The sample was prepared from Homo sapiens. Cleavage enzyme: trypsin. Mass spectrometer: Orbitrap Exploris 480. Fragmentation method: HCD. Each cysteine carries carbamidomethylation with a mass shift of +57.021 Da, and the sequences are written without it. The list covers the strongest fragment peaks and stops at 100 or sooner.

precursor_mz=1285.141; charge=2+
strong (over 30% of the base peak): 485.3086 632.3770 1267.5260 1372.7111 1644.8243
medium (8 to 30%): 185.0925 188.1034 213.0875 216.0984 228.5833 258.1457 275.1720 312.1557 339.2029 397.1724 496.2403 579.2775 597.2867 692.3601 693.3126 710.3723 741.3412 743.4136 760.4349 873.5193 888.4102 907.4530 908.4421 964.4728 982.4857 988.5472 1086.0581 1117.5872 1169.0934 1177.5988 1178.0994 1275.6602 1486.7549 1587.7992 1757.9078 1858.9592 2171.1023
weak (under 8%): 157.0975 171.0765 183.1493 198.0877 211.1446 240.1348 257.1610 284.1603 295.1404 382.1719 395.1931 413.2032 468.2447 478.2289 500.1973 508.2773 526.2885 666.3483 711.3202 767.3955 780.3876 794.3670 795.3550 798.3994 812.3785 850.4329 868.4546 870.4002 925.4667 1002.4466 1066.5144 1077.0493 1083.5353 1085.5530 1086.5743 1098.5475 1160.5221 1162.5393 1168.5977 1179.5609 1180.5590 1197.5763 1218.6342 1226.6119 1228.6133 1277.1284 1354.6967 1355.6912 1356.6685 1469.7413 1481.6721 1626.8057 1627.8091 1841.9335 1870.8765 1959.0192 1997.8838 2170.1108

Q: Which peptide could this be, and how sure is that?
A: NTPSPDVTLGTNPGTEDIQFPIQK - 0.99

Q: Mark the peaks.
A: y(12)+ at 1372.7111; y(4)+ at 485.3086; y(15)+ at 1644.8243; y(5)+ at 632.3770; y(22)++ iso1 at 1178.0994; y(13)+ at 1486.7549; y(17)+ at 1858.9592; y(16)+ at 1757.9078; y(6)+ at 760.4349; int PSPDV at 496.2403; int PSPD at 397.1724; y(7)+ at 873.5193; b(10)+ at 982.4857; y(2)+ at 275.1720; int PDV at 312.1557; b(2)+ at 216.0984; y(14)+ at 1587.7992; y(22)++ at 1177.5988; int PS at 185.0925; int PSPDVT at 597.2867; y(8)+ at 988.5472; y(2)-NH3+ at 258.1457; y(11)+ at 1275.6602; int PIQ at 339.2029; b(9)-NH3+ at 908.4421; a(2)+ at 188.1034; y(20)++ iso1 at 1086.0581; y(9)+ at 1117.5872; y(20)+ iso1 at 2171.1023; int PD at 213.0875; y(22)-NH3++ at 1169.0934; b(10)-H2O+ at 964.4728; y(6)-NH3+ at 743.4136; b(9)-H2O+ at 907.4530; int PDVT at 413.2032; y(20)-NH3++ at 1077.0493; y(12)-NH3+ at 1355.6912; y(15)-NH3+ at 1627.8091; y(20)++ at 1085.5530; y(10)+ at 1218.6342; b(12)+ at 1197.5763; y(2)-H2O+ at 257.1610; b(8)-H2O+ at 794.3670; int PDVTL at 526.2885; int PGTED at 500.1973; y(15)-H2O+ at 1626.8057; b(12)-NH3+ at 1180.5590; b(12)-H2O+ at 1179.5609; y(20)+ at 2170.1108; b(9)+ at 925.4667; b(8)-NH3+ at 795.3550; y(22)-H2O++ at 1168.5977; y(17)-NH3+ at 1841.9335; y(12)-H2O+ at 1354.6967; int PS-CO at 157.0975; y(13)-NH3+ at 1469.7413; b(11)-NH3+ at 1066.5144; b(8)+ at 812.3785; b(11)+ at 1083.5353; int PI at 211.1446; b(4)-H2O+ at 382.1719; int PI-CO at 183.1493; b(2)-H2O+ at 198.0877; b(3)-H2O+ at 295.1404